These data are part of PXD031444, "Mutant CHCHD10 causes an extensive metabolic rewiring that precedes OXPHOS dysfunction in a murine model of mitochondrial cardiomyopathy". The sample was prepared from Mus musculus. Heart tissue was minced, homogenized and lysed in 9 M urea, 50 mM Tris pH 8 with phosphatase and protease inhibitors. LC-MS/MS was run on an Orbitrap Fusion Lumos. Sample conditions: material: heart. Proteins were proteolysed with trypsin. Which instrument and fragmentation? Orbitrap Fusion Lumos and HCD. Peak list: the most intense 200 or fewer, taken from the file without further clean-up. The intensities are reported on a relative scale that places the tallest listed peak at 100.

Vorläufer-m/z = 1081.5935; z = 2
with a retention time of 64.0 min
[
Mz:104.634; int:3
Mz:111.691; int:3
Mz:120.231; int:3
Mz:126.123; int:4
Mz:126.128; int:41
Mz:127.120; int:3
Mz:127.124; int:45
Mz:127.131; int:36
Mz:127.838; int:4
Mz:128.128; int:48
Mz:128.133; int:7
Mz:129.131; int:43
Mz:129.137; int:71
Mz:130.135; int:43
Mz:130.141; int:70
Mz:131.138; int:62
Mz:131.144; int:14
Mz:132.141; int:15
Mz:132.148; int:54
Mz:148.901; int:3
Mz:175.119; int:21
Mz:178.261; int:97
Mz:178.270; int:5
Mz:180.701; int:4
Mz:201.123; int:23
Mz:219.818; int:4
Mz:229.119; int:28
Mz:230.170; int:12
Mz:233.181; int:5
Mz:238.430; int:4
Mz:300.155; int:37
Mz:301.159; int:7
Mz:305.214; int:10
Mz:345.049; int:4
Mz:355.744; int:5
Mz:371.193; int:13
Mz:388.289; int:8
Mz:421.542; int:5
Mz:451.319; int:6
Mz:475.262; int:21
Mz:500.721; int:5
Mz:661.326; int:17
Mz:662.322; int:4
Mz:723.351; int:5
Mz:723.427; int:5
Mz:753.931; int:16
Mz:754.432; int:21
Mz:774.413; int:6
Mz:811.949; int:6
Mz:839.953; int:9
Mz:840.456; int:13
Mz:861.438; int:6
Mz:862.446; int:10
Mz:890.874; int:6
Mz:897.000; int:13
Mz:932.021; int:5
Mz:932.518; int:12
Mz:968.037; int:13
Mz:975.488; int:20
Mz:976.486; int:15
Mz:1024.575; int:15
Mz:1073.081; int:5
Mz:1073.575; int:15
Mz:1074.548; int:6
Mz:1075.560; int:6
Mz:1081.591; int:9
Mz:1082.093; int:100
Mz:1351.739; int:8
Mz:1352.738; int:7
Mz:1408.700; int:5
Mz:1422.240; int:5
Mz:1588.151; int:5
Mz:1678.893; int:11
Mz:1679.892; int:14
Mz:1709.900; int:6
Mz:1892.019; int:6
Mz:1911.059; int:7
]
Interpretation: DLAALGDK[TMTpro]VNSLGETAQR
Estimated probability: 99%
Theoretical neutral mass: 2161.1664 Da
Mass error: +2.8 ppm
Bonds covered: 12 of 17
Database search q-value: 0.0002
Residues whose order the peaks leave open: D1-L2, G6-D7, G13-E14, T15-Q17
Assigned peaks: 126.123: reporter, 126.128: reporter, 127.120: reporter, 127.124: reporter, 127.131: reporter, 128.128: reporter, 128.133: reporter, 129.131: reporter, 129.137: reporter, 130.135: reporter, 130.141: reporter, 131.138: reporter, 131.144: reporter, 132.141: reporter, 132.148: reporter, 175.119: y(1), 201.123: a(2), 229.119: b(2), 300.155: b(3), 301.159: b(3) M+1, 305.214: whole tag, 371.193: b(4), 475.262: y(4), 661.326: y(6), 753.931: y(11)++, 754.432: y(11)++ M+1, 774.413: y(7), 839.953: y(13)++, 840.456: y(13)++ M+1, 861.438: y(8), 932.021: y(15)++, 975.488: y(9), 976.486: y(9) M+1, 1073.081: prec-NH3++, 1074.548: y(10), 1075.560: y(10) M+1, 1081.591: prec++, 1678.893: y(13), 1679.892: y(13) M+1